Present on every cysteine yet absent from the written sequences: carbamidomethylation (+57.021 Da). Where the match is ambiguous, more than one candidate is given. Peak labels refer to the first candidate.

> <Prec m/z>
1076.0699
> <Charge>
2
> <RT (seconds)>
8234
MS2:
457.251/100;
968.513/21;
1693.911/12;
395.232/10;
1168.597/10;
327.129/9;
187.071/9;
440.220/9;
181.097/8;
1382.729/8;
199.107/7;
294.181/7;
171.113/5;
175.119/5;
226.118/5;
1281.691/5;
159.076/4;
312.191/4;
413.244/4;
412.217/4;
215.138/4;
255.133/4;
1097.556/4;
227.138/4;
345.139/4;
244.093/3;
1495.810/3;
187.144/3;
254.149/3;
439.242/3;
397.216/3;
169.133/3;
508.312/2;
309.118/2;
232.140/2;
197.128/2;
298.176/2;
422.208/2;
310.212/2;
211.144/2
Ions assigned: y1 +R (175.12), y2 +G (232.14), y4 +PQ (457.25), y9 (968.51), y10 +E (1097.56), y11 +A (1168.60), y12 +I (1281.69), y13 +T (1382.73), y14 +L (1495.81), y16 +PT (1693.91), b2 +GE (187.07), b3 +G (244.09), b4 +T (345.14), y4-H2O (439.24), b4-H2O (327.13), a2 (159.08), internal PT-CO (171.11), internal PT-H2O (181.10), internal TL-CO (187.14), internal TL-H2O (197.13), internal PT (199.11), internal LP (211.14), internal TL (215.14), internal PQ (226.12), internal TLP-H2O (294.18), internal PTV (298.18), internal TLP (312.19)
Best candidate: GEGTLPTLTIAEPTVVDPQGR
Posterior probability: 99%
Modified residues: none | Chemical formula: C93H155N25O33 | Calculated mass: 2150.1219 Da | Precursor error: +1.5 ppm | Intensity explained: 83% | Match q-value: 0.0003 | Protein match: Uncharacterized protein (CHLRE_01g025400v5, A0A2K3E6E5)

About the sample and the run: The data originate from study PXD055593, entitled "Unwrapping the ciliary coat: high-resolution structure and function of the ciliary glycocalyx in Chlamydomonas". Sample source (organism): Chlamydomonas reinhardtii. The study characterises the ciliary glycocalyx of Chlamydomonas reinhardtii, whose main component is the mucin-like glycoprotein FMG1B, using cryo-EM, cryo-ET and proteomics, and compares wild type with fmg1b and fmg1a-fmg1b mutants. The runs deposited here are in-source CID LC-MS/MS analyses of isolated cilia from the wild-type strain, used to identify N-glycosites of FMG1B. Sample details: strain: M32; genotype: wild type; material: isolated cilia. Proteolysis: trypsin. The instrument in this experiment was Q Exactive HF; ions were fragmented by HCD.